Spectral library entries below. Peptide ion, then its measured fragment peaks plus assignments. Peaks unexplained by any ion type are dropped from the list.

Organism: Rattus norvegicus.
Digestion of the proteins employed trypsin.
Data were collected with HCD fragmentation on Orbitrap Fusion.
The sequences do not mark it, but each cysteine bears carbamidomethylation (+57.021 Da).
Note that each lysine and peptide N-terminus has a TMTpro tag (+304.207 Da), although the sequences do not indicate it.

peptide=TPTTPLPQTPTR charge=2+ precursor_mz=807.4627
175.119	128	y(1)
226.118	68	internal PQ
305.214	275	tag ion
327.166	112	internal PQT
356.192	167	y(3)-NH3
373.219	106	y(3)
378.267	246	a(1)
406.262	999	b(1)
604.362	64	b(3)
682.351	129	y(6)-NH3
699.378	229	y(6)
705.409	132	b(4)
798.456	100	prec-H2O 2+
909.514	342	y(8)
915.545	168	b(6)
1010.561	94	y(9)
1208.662	971	y(11)
Match probability: 99%